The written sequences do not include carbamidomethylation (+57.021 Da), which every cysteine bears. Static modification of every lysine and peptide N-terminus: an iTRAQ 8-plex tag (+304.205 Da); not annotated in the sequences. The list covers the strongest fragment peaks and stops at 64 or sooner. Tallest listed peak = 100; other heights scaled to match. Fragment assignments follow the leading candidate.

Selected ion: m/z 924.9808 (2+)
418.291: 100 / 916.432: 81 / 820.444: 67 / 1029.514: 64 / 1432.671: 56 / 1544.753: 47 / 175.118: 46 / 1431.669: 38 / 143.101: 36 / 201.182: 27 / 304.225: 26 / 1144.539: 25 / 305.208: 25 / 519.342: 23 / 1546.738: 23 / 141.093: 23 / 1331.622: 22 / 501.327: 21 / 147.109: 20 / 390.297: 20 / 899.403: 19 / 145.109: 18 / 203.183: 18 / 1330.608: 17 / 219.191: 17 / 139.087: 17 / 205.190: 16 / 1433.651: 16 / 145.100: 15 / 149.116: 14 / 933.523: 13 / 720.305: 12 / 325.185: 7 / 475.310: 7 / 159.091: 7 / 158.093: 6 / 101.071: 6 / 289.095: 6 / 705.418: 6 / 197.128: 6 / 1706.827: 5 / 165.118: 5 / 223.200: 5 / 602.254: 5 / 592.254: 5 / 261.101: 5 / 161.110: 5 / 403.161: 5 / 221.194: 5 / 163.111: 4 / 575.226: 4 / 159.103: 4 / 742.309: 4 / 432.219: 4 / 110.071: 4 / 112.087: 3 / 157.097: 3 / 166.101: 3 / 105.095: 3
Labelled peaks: 175.118 y1; 432.219 y3; 592.254 y4; 720.305 y5; 916.432 y7; 1029.514 y8; 1144.539 y9; 1330.608 y10; 1431.669 y11; 418.291 b1; 519.342 b2; 705.418 b3; 820.444 b4; 933.523 b5; 158.093 y1-NH3; 575.226 y4-NH3; 899.403 y7-NH3; 501.327 b2-H2O; 390.297 a1; 197.128 internal-PV; 261.101 internal-QC-CO; 289.095 internal-QC; 325.185 internal-PVQ; 403.161 internal-TWD; 101.071 immonium Q; 112.087 immonium R-NH3; 159.091 immonium W; 1331.622 y10 iso1; 1432.671 y11 iso1
Peptide candidates:
- LTWDIPVQCQER 99%
Modified residues: only the fixed ones
Elemental formula: C74[13C]7H129N22[15N]O24S
Calculated mass: 1847.9507 Da
Precursor mass error: -2.0 ppm
Intensity explained: 62%
Neutral mass: 1847.947 Da
Order not shown by the fragments: P6-V7, Q10-E11

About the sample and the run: Proteolysis was carried out with trypsin. The data come from Q Exactive.